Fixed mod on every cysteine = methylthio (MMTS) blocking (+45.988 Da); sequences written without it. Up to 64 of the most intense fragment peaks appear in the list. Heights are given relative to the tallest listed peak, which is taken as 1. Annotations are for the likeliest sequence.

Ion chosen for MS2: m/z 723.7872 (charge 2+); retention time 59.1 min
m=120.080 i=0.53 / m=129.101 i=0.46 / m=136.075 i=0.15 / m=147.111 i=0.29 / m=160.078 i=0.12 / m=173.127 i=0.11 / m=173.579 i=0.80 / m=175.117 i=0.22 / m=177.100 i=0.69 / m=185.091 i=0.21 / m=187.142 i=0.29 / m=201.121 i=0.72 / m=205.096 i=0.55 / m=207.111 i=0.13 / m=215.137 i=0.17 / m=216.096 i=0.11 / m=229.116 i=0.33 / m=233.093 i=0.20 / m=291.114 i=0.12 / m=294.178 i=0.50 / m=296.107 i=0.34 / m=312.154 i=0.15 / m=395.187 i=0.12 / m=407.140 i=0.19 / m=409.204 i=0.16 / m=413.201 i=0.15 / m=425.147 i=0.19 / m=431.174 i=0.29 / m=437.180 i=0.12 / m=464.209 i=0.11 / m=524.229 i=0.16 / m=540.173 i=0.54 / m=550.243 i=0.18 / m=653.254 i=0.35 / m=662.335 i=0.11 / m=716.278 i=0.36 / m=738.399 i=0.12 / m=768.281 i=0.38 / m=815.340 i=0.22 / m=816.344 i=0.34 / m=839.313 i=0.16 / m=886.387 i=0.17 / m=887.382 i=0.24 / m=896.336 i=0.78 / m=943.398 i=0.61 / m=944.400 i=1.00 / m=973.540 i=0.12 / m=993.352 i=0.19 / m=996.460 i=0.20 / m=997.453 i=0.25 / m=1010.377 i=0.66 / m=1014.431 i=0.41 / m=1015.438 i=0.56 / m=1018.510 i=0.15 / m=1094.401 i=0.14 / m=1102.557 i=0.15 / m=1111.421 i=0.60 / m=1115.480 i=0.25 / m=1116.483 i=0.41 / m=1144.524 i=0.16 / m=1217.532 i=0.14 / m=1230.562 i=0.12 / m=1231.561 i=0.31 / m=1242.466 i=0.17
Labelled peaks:
imm(F) 120.08
y1-H2O 129.10
y1 147.11
a2 177.10
b2 205.10
y2 296.11
y3-H2O 407.14
y3 425.15
b4 437.18
y4 540.17
y5 653.25
y6 768.28
y7 839.31
y8 896.34
y9-NH3 993.35
y9 1010.38
y10-NH3 1094.40
y10 1111.42
y11 1242.47
Proposed peptide: GFMTNGADIDECK
Conf.: secure, 99%
Runners-up: n/a
PTMs: only the fixed ones; Molecular formula: C58H91N15O22S3; Matched intensity: 38%; Bonds covered: 11 of 12; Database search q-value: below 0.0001; Taxon: Mus musculus; Precursor neutral mass: 1445.560 Da

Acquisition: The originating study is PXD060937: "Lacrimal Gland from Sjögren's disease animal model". The sample comes from Mus musculus. Sample details: material: lacrimal gland; strain: BALB/c; health: healthy control; time: 38 weeks of age; extract: urea lysate, S-Trap tryptic digest. Protein digestion was performed with trypsin. Which instrument and fragmentation? Orbitrap Fusion ETD and HCD.